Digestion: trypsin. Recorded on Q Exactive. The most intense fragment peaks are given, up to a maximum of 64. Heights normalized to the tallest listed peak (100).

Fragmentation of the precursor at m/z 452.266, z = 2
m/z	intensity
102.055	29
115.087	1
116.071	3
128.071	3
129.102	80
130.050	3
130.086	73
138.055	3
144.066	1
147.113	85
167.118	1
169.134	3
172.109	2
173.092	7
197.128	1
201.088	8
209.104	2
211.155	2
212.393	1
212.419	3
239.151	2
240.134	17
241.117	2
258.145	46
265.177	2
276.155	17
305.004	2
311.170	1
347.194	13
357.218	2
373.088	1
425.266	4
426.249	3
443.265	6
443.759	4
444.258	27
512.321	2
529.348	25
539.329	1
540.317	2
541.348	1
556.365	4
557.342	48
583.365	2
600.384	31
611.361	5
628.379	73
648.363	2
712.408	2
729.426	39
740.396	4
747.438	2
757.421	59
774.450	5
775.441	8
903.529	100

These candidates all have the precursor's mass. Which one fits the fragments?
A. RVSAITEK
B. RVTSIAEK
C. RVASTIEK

RVTSIAEK, option B. Counting the matched b and y ions gives 6 for A, 8 for B and 6 for C.

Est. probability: 0.99
Fragment matches: y1 (147.113); y2 (276.155); y3 (347.194); y6 (648.363); b4 (444.258); b5 (557.342); b6 (628.379); b7 (757.421); y1-18 (129.102); y1-17 (130.086); y2-18 (258.145); b2-17 (239.151); b4-18 (426.249); b5-18 (539.329); b5-17 (540.317); b7-17 (740.396); a5 (529.348); a6 (600.384); a7 (729.426); prec-18^2 (443.265); prec-17^2 (443.759); prec (903.529); internal AE-28 (173.092); internal AE (201.088); imm E (102.055)